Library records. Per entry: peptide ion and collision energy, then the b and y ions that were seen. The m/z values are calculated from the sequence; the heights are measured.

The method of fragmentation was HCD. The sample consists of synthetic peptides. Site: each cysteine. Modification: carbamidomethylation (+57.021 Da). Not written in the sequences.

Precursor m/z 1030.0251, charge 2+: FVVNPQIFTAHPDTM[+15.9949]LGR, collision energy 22
175.119, int 27 (y1)
232.140, int 33 (y2)
247.144, int 89 (b2)
346.213, int 37 (b3)
460.255, int 136 (b4)
557.308, int 23 (b5)
593.308, int 195 (y5)
685.367, int 72 (b6)
708.334, int 23 (y6)
798.451, int 225 (b7)
800.401, int 999 (y14^2+)
805.387, int 709 (y7)
857.422, int 604 (y15^2+)
857.917, int 233 (b15^2+)
906.957, int 483 (y16^2+)
942.446, int 384 (y8)
945.519, int 88 (b8)
956.491, int 24 (y17^2+)
1013.483, int 153 (y9)
1046.567, int 67 (b9)
1114.531, int 177 (y10)
1117.604, int 131 (b10)
1254.663, int 421 (b11)
1261.599, int 330 (y11)
1374.683, int 69 (y12)
1466.743, int 102 (b13)
1502.742, int 31 (y13)
1599.795, int 203 (y14)
1713.838, int 40 (y15)
1714.826, int 31 (b15)

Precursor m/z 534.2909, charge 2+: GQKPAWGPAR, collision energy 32
175.119, int 62 (y1)
186.087, int 151 (b2)
314.182, int 25 (b3)
343.209, int 21 (y3)
377.703, int 60 (y7^2+)
400.230, int 91 (y4)
411.235, int 16 (b4)
441.751, int 232 (y8^2+)
447.235, int 7 (b9^2+)
482.272, int 16 (b5)
505.780, int 7 (y9^2+)
586.310, int 58 (y5)
657.347, int 59 (y6)
668.352, int 23 (b6)
725.373, int 8 (b7)
754.399, int 999 (y7)
882.494, int 71 (y8)
893.463, int 7 (b9)

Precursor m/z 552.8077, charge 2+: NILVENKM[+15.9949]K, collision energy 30
147.113, int 85 (y1)
228.134, int 703 (b2)
294.148, int 83 (y2)
341.218, int 338 (b3)
382.702, int 57 (y6^2+)
422.243, int 36 (y3)
439.244, int 510 (y7^2+)
440.287, int 40 (b4)
495.786, int 134 (y8^2+)
536.286, int 95 (y4)
665.329, int 276 (y5)
764.397, int 514 (y6)
877.481, int 999 (y7)

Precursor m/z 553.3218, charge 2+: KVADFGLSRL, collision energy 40
132.102, int 10 (y1)
228.171, int 69 (b2)
288.203, int 33 (y2)
299.208, int 38 (b3)
375.235, int 55 (y3)
414.235, int 38 (b4)
488.319, int 29 (y4)
545.341, int 210 (y5)
692.409, int 999 (y6)
807.436, int 219 (y7)
878.473, int 977 (y8)
977.541, int 381 (y9)

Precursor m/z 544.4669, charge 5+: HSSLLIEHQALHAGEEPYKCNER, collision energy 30
175.119, int 464 (y1)
225.098, int 231 (b2)
289.621, int 53 (y4^2+)
312.130, int 41 (b3)
353.669, int 224 (y5^2+)
418.204, int 190 (y3)
425.214, int 534 (b4)
456.246, int 331 (b12^3+)
459.246, int 105 (b8^2+)
483.727, int 766 (y7^2+)
497.221, int 214 (y12^3+)
498.932, int 58 (b14^3+)
523.275, int 285 (b9^2+)
538.298, int 901 (b5)
541.946, int 250 (b15^3+)
548.248, int 159 (y8^2+)
558.595, int 102 (y14^3+)
558.793, int 588 (b10^2+)
578.235, int 999 (y4)
584.960, int 843 (b16^3+)
601.281, int 109 (y15^3+)
612.769, int 40 (y9^2+)
615.336, int 446 (b11^2+)
617.311, int 422 (b17^3+)
641.280, int 691 (y10^2+)
646.967, int 924 (y16^3+)
651.382, int 210 (b6)
676.799, int 964 (y11^2+)
683.865, int 65 (b12^2+)
689.982, int 422 (y17^3+)
706.330, int 419 (y5)
727.676, int 360 (y18^3+)
745.328, int 393 (y12^2+)
765.371, int 188 (y19^3+)
780.425, int 204 (b7)
801.870, int 114 (y13^2+)
812.416, int 59 (b15^2+)
837.389, int 309 (y14^2+)
869.393, int 156 (y6)
876.937, int 113 (b16^2+)
901.418, int 196 (y15^2+)
966.446, int 344 (y7)
1229.664, int 49 (b11)
1281.553, int 42 (y10)

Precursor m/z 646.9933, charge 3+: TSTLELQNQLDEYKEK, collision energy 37
147.113, int 283 (y1)
189.087, int 840 (b2)
276.155, int 522 (y2)
284.160, int 234 (y4^2+)
290.135, int 148 (b3)
404.250, int 673 (y3)
406.195, int 41 (y6^2+)
462.737, int 49 (y7^2+)
532.261, int 178 (b5)
567.314, int 722 (y4)
583.788, int 58 (y9^2+)
645.345, int 41 (b6)
647.817, int 64 (y10^2+)
696.356, int 601 (y5)
704.359, int 131 (y11^2+)
768.881, int 65 (y12^2+)
773.404, int 17 (b7)
811.383, int 999 (y6)
825.423, int 52 (y13^2+)
887.447, int 15 (b8)
924.467, int 647 (y7)
1052.526, int 176 (y8)
1166.569, int 542 (y9)
1294.627, int 117 (y10)
1372.659, int 37 (b12)
1407.711, int 132 (y11)
1536.754, int 50 (y12)

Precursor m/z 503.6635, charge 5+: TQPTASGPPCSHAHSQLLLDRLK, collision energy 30
147.113, int 296 (y1)
230.114, int 494 (b2)
260.197, int 70 (y2)
322.708, int 73 (y5^2+)
416.298, int 75 (y3)
428.214, int 121 (b4)
499.251, int 130 (b5)
531.325, int 199 (y4)
559.967, int 61 (y14^3+)
592.318, int 999 (y15^3+)
624.668, int 584 (y16^3+)
643.305, int 158 (b7)
643.676, int 127 (y17^3+)
644.409, int 428 (y5)
672.686, int 167 (y18^3+)
696.365, int 162 (y19^3+)
757.493, int 293 (y6)
759.431, int 157 (y13^2+)
839.446, int 235 (y14^2+)
870.577, int 165 (y7)
887.973, int 328 (y15^2+)
998.636, int 61 (y8)
1008.526, int 68 (y18^2+)